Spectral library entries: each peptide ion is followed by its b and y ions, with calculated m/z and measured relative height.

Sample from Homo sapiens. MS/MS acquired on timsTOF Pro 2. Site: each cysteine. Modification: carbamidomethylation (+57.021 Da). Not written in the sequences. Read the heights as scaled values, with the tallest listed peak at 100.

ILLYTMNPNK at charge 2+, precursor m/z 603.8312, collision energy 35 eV
340.259 : 28% (b3)
358.208 : 85% (y3)
472.251 : 52% (y4)
603.292 : 52% (y5)
704.340 : 100% (y6)
867.403 : 77% (y7)
980.487 : 62% (y8)
1093.571 : 46% (y9)

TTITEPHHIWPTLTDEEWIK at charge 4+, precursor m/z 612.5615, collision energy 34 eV
260.197 : 60% (y2)
446.276 : 52% (y3)
460.722 : 67% (y7²⁺)
515.769 : 40% (b9²⁺)
575.319 : 37% (y4)
608.809 : 73% (b10²⁺)
643.330 : 19% (b6)
657.336 : 21% (b11²⁺)
704.361 : 45% (y5)
780.389 : 50% (b7)
819.388 : 100% (y6)
834.425 : 55% (y13²⁺)
917.448 : 45% (b8)
920.436 : 40% (y7)
1030.532 : 38% (b9)
1033.520 : 37% (y8)
1134.568 : 26% (y9)
1216.611 : 40% (b10)

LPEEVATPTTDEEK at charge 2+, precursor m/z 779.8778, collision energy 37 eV
276.155 : 63% (y2)
469.229 : 100% (b4)
568.298 : 71% (b5)
621.273 : 80% (y5)
639.335 : 72% (b6)
740.383 : 42% (b7)
819.373 : 77% (y7)
920.421 : 56% (y8)
991.458 : 89% (y9)
1090.526 : 64% (y10)
1154.558 : 33% (b11)
1219.569 : 46% (y11)
1348.611 : 11% (y12)

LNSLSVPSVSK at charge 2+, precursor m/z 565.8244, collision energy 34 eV
315.166 : 100% (b3)
816.483 : 94% (y8)
897.504 : 24% (b9)
903.515 : 45% (y9)
984.536 : 35% (b10)
1017.557 : 43% (y10)

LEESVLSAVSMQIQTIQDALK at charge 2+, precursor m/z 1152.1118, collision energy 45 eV
372.177 : 87% (b3)
558.277 : 100% (b5)
574.320 : 54% (y5)
671.361 : 9% (b6)
687.404 : 72% (y6)
758.393 : 49% (b7)
788.451 : 42% (y7)
829.430 : 44% (b8)
916.510 : 47% (y8)
928.499 : 30% (b9)
1029.594 : 60% (y9)
1157.652 : 41% (y10)
1375.725 : 48% (y12)
1387.714 : 19% (b13)
1474.793 : 20% (y13)

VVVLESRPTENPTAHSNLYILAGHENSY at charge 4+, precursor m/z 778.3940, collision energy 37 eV
298.213 : 52% (b3)
649.258 : 34% (y5)
706.279 : 25% (y6)
747.402 : 18% (b14²⁺)
777.316 : 14% (y7)
783.472 : 11% (b7)
809.386 : 25% (y14²⁺)
890.400 : 100% (y8)
973.010 : 52% (b18²⁺)
1000.977 : 37% (y18²⁺)
1003.484 : 34% (y9)
1054.542 : 18% (b19²⁺)
1110.615 : 17% (b10)
1111.084 : 36% (b20²⁺)
1166.548 : 20% (y10)
1167.626 : 37% (b21²⁺)
1279.632 : 13% (y11)
1393.675 : 13% (y12)

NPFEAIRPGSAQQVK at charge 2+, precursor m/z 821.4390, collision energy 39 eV
246.181 : 85% (y2)
359.171 : 78% (b3)
374.240 : 68% (y3)
488.214 : 65% (b4)
559.251 : 58% (b5)
573.336 : 34% (y5)
672.335 : 78% (b6)
717.389 : 80% (y7)
814.442 : 68% (y8)
828.436 : 78% (b7)
1083.627 : 100% (y10)
1154.664 : 38% (y11)
1268.638 : 57% (b12)
1495.765 : 72% (b14)

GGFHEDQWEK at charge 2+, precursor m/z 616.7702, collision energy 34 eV
276.155 : 37% (y2)
399.178 : 79% (b4)
462.235 : 17% (y3)
528.220 : 76% (b5)
590.293 : 55% (y4)
643.247 : 60% (b6)
705.320 : 35% (y5)
771.306 : 55% (b7)
834.363 : 100% (y6)
957.385 : 24% (b8)
971.422 : 30% (y7)
1086.427 : 28% (b9)
1118.490 : 24% (y8)

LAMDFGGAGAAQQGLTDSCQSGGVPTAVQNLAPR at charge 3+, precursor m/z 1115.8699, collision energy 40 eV
272.172 : 54% (y2)
343.209 : 82% (y3)
456.293 : 76% (y4)
533.804 : 72% (y10²⁺)
578.264 : 50% (b5)
635.286 : 47% (b6)
692.307 : 45% (b7)
763.344 : 68% (b8)
797.463 : 41% (y7)
820.366 : 67% (b9)
871.436 : 70% (y17²⁺)
928.950 : 57% (y18²⁺)
969.548 : 46% (y9)
1064.526 : 49% (y21²⁺)
1066.600 : 100% (y10)
1279.712 : 47% (y13)
1489.710 : 20% (b16)
1691.769 : 21% (b18)

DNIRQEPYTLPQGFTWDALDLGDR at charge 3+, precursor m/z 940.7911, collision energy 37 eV
290.146 : 82% (y2)
347.167 : 78% (y3)
460.251 : 38% (y4)
508.743 : 49% (b8²⁺)
559.267 : 45% (b9²⁺)
575.278 : 38% (y5)
654.815 : 100% (y11²⁺)
688.362 : 36% (y6)
728.365 : 66% (b12²⁺)
756.363 : 41% (b6)
756.876 : 60% (b13²⁺)
759.400 : 69% (y7)
795.881 : 88% (y14²⁺)
830.410 : 38% (b14²⁺)
852.423 : 57% (y15²⁺)
874.427 : 62% (y8)
880.934 : 36% (b15²⁺)
973.973 : 74% (b16²⁺)
984.479 : 7% (y17²⁺)
1016.480 : 33% (b8)
1031.487 : 57% (b17²⁺)
1033.005 : 73% (y18²⁺)
1060.506 : 39% (y9)
1067.005 : 50% (b18²⁺)
1117.527 : 33% (b9)
1123.547 : 10% (b19²⁺)
1161.553 : 42% (y10)
1161.556 : 23% (y20²⁺)
1230.611 : 40% (b10)
1237.603 : 87% (b21²⁺)
1239.606 : 44% (y21²⁺)
1308.622 : 9% (y11)
1365.643 : 40% (y12)
1455.723 : 53% (b12)
1590.755 : 34% (y14)